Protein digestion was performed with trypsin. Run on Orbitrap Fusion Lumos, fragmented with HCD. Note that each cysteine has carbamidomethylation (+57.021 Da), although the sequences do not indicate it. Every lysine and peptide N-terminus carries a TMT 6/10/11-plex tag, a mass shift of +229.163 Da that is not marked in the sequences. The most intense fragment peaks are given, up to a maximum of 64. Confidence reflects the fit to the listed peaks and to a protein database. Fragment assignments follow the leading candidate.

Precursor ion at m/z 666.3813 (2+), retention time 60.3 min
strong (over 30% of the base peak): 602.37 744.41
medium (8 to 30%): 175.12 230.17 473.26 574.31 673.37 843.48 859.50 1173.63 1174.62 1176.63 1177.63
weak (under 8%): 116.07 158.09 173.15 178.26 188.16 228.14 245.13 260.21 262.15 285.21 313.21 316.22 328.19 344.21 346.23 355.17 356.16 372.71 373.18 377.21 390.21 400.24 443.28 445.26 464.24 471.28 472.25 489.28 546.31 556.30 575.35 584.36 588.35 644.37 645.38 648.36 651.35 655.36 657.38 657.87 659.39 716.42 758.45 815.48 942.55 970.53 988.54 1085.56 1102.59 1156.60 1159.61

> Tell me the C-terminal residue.
It is arginine (R).

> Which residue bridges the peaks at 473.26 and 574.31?
The spacing of 101.05 matches threonine (T), whose residue mass is 101.05.

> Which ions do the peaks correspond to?
y1 +R (175.12) | y2 +S (262.15) | y3 +Q (390.21) | y4 +V (489.28) | y5 +V (588.35) | y6 +A (659.39) | y7 +V (758.45) | y8 +T (859.50) | y9 +E (988.54) | b1 +N (344.21) | b2 +E (473.26) | b3 +T (574.31) | b4 +V (673.37) | b5 +A (744.41) | b6 +V (843.48) | b7 +V (942.55) | y1-NH3 (158.09) | y2-NH3 (245.13) | y3-NH3 (373.18) | y4-NH3 (472.25) | y9-H2O (970.53) | b3-H2O (556.30) | b4-H2O (655.36) | a1 (316.22) | a2 (445.26) | a3 (546.31) | a4 (645.38) | a5 (716.42) | a6 (815.48) | precursor-H2O^2 (657.38) | precursor-NH3^2 (657.87) | internal VQ (228.14) | whole tag (230.17)

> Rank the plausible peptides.
NETVAVVQSR
Match probability: 0.99

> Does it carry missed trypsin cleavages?
The peptide contains none.

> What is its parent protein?
Formiminotransferase-cyclodeaminase (Dhaf_3495, B8FQ52), residues 201 to 210.